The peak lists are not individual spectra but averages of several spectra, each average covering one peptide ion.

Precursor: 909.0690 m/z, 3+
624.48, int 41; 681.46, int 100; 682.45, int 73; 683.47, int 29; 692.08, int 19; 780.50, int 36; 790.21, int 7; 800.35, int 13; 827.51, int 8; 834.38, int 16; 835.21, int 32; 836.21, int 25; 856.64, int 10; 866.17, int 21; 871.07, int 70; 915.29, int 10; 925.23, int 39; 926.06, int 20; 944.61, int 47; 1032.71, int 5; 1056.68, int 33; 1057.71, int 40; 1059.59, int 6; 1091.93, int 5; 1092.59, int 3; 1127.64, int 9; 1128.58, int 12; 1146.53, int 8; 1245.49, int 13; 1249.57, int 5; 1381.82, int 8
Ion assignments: 624.48: y5; 681.46: y6; 780.50: y7; 1056.68: y9; 834.38: y15²⁺; 790.21: y14-H2O²⁺; 800.35: b8-H3PO4; 1146.53: b11-H3PO4
Sequence: KDETAAS(+79.97)DC(+57.02)ADTPNILYVGPHQSR - low, 50%; else KDETAASDC(+57.02)ADT(+79.97)PNILYVGPHQSR - very low, 20%; else KDET(+79.97)AASDC(+57.02)ADTPNILYVGPHQSR - very low, 20%

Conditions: The biological source of the sample is Plasmodium falciparum. Method used for fragmentation: CID. The fragment scans are low resolution (about ±0.5 m/z).